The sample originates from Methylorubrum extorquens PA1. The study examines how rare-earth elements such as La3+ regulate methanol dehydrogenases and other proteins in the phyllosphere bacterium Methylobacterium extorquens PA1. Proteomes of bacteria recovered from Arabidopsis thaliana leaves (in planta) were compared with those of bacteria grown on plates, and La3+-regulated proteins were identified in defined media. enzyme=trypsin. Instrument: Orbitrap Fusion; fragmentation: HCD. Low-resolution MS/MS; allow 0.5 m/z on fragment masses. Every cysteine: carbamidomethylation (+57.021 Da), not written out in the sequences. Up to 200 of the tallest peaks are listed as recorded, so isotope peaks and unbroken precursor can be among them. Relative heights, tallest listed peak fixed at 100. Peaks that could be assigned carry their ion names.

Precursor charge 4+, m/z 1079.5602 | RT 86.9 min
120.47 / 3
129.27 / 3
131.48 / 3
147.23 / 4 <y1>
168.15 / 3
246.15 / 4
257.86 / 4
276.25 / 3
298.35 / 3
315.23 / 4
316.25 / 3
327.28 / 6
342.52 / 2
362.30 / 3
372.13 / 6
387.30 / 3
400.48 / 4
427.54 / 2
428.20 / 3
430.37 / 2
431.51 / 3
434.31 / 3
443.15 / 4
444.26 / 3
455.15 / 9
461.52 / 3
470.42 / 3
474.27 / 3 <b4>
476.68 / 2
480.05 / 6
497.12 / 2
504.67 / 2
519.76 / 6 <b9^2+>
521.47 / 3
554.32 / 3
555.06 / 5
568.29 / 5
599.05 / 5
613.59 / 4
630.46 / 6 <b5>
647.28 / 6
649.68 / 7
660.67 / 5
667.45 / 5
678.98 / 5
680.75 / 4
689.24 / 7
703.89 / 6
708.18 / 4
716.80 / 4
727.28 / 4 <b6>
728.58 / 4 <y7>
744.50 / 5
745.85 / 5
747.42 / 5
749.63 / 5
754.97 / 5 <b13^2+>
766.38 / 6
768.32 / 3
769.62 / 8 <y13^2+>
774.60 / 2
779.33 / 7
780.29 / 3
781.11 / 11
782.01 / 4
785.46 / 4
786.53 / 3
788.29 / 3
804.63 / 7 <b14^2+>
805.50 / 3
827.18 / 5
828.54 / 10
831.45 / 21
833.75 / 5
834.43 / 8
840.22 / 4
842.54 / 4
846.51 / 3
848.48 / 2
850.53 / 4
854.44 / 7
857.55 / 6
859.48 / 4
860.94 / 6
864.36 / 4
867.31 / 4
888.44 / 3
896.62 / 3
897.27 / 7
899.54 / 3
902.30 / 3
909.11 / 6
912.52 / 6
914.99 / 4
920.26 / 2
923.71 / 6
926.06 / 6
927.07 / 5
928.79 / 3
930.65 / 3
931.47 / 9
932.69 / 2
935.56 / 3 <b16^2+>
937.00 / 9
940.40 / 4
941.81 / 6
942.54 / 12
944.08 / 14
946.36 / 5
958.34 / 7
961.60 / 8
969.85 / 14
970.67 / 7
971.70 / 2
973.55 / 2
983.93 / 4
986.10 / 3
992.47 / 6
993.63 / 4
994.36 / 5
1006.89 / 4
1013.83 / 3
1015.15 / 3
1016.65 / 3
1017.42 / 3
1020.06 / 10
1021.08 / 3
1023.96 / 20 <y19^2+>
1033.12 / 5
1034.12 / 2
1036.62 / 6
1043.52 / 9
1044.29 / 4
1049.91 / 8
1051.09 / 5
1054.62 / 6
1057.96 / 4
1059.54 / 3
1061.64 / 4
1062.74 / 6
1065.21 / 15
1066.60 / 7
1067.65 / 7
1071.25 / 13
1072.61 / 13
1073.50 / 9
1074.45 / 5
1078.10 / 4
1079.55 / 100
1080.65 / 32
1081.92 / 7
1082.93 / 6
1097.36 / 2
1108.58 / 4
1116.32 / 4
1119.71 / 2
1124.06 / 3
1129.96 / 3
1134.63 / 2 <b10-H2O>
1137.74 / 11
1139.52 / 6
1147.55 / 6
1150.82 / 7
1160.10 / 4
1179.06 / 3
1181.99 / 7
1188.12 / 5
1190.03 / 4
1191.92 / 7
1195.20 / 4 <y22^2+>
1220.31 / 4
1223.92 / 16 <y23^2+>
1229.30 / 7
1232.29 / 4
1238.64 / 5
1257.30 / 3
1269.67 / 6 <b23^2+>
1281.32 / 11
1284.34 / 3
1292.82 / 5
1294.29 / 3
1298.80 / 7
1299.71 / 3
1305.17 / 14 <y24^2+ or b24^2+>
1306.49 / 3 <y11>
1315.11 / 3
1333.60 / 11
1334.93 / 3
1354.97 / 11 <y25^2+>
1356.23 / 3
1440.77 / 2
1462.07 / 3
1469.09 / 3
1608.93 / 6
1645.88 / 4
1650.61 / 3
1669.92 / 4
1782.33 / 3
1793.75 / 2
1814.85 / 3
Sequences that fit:
  STVWRPLTPNDKLVVYGIDDPAVAGIACWYTQPEKGGIK: strong
PTMs: only the fixed ones
Monoisotopic mass: 4314.2147 Da
Precursor error: -0.7 ppm
Explained intensity: 11%
Cleavages seen: 14 of 38
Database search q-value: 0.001
Stretches of unproven order: S1-W4, L7-P9, N10-L13, V15-Y16, I18-D20, P21-V23, A24-I26, A27-C28, W29-Q32, P33-I38